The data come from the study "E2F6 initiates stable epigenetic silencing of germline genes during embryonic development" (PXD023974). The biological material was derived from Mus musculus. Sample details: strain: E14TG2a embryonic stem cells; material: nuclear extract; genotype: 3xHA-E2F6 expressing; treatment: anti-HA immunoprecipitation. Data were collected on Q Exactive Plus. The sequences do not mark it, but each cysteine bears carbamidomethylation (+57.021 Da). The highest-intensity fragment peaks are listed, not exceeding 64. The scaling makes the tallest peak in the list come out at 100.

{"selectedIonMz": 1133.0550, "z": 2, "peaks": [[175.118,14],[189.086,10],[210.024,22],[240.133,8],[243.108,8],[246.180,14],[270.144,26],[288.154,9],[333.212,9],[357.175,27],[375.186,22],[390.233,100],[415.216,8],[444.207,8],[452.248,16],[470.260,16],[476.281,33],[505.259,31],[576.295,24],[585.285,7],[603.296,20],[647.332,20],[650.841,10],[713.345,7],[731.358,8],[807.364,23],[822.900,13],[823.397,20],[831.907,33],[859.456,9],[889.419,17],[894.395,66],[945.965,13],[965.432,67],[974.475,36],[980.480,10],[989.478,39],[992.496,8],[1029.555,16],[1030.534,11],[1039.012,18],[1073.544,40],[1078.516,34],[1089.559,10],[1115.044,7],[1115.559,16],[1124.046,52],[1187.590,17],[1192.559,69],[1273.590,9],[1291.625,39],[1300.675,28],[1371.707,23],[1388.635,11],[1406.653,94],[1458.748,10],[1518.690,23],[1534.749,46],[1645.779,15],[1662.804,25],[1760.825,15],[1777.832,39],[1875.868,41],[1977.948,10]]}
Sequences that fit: {"STVSLDQKDVNLASCAADGSVK": 0.99}
PTMs: only the fixed ones | Theoretical neutral mass: 2264.0954 Da | Bonds covered: 19 of 21 | Species: Mus musculus | Precursor neutral mass: 2264.095 Da
Identified fragments:
- 246.18: y2
- 333.21: y3
- 390.23: y4
- 505.26: y5
- 576.30: y6
- 647.33: y7
- 807.36: y8
- 894.40: y9
- 965.43: y10
- 1078.52: y11
- 1192.56: y12
- 1291.63: y13
- 1406.65: y14
- 1534.75: y15
- 1662.80: y16
- 831.91: y16^2+
- 1777.83: y17
- 889.42: y17^2+
- 945.97: y18^2+
- 1977.95: y19
- 989.48: y19^2+
- 1039.01: y20^2+
- 189.09: b2
- 288.15: b3
- 375.19: b4
- 603.30: b6
- 731.36: b7
- 859.46: b8
- 974.48: b9
- 1073.54: b10
- 1187.59: b11
- 1300.68: b12
- 650.84: b12^2+
- 1371.71: b13
- 1458.75: b14
- 1875.87: b18
- 1388.64: y14-H2O
- 1645.78: y16-NH3
- 822.90: y16-H2O^2+
- 823.40: y16-NH3^2+
- 980.48: y19-H2O^2+
- 270.14: b3-H2O
- 357.18: b4-H2O
- 470.26: b5-H2O
- 585.29: b6-H2O
- 713.35: b7-H2O
- 1124.05: prec-H2O^2+
- 415.22: VSLD internal
- 444.21: SLDQ internal